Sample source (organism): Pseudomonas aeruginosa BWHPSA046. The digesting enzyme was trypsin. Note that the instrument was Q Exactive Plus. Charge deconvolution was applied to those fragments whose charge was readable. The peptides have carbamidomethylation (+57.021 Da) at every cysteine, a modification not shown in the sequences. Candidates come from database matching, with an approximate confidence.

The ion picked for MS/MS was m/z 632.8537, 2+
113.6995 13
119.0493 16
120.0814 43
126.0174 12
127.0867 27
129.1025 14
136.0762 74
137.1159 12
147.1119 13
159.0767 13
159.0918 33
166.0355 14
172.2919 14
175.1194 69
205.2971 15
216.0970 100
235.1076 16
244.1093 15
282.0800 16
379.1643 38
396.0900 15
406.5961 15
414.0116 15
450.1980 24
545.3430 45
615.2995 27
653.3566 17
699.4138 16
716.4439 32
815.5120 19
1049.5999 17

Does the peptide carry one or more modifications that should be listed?
Yes, modified as follows: carbamylation on K6.

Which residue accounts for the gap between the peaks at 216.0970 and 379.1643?
The gap comes to 163.0673. The residue that fits is tyrosine (Y), residue mass 163.0633.

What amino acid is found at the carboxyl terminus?
Residue: arginine (R).

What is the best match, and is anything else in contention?
#1 TNYAVK[+43.0058]ASVIR (90%)

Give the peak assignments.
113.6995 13 unassigned
119.0493 16 unassigned
120.0814 43 unassigned
126.0174 12 unassigned
127.0867 27 unassigned
129.1025 14 unassigned
136.0762 74 Imm-Y
137.1159 12 unassigned
147.1119 13 unassigned
159.0767 13 int(AS)
159.0918 33 unassigned
166.0355 14 unassigned
172.2919 14 unassigned
175.1194 69 y1+
205.2971 15 unassigned
216.0970 100 b2+
235.1076 16 int(YA)
244.1093 15 unassigned
282.0800 16 unassigned
379.1643 38 b3+
396.0900 15 unassigned
406.5961 15 unassigned
414.0116 15 unassigned
450.1980 24 b4+
545.3430 45 y5+
615.2995 27 unassigned
653.3566 17 unassigned
699.4138 16 y6-NH3+
716.4439 32 y6+
815.5120 19 y7+
1049.5999 17 y9+

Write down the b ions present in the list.
b2, b3 and b4.

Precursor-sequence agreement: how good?
Theoretical m/z = 632.8540, thus error = -0.5 ppm.

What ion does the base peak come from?
Ion b2+ is the peak at m/z 216.0970: the first 2 residues (TN), charge 1+.